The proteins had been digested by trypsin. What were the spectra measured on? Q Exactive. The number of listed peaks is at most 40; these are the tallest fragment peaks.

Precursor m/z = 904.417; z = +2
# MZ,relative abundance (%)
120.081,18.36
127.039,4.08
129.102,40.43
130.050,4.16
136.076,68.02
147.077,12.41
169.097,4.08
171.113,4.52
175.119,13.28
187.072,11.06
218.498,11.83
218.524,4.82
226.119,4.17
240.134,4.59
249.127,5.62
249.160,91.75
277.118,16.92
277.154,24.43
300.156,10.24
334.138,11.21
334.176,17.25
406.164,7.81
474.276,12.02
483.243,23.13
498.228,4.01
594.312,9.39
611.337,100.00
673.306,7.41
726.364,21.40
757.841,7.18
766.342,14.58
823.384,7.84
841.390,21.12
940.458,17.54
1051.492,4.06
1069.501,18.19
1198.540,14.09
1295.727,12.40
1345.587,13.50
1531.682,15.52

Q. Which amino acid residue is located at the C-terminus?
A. K, lysine.

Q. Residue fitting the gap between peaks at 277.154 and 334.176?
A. The spacing comes out at 57.022. That corresponds to glycine (G), residue mass 57.021.

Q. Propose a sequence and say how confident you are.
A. YIGEFEEVDDHRNGK, probability 99%

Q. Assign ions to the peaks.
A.
- 474.276: y4
- 611.337: y5
- 726.364: y6
- 841.390: y7
- 940.458: y8
- 1069.501: y9
- 1198.540: y10
- 673.306: y11²⁺
- 1531.682: y13
- 766.342: y13²⁺
- 277.154: b2
- 334.176: b3
- 129.102: y1-H2O
- 594.312: y5-NH3
- 823.384: y7-H2O
- 1051.492: y9-H2O
- 249.160: a2
- 171.113: IG internal
- 187.072: GE internal
- 277.118: EF internal
- 300.156: IGE internal
- 334.138: GEF internal
- 120.081: immonium F
- 136.076: immonium Y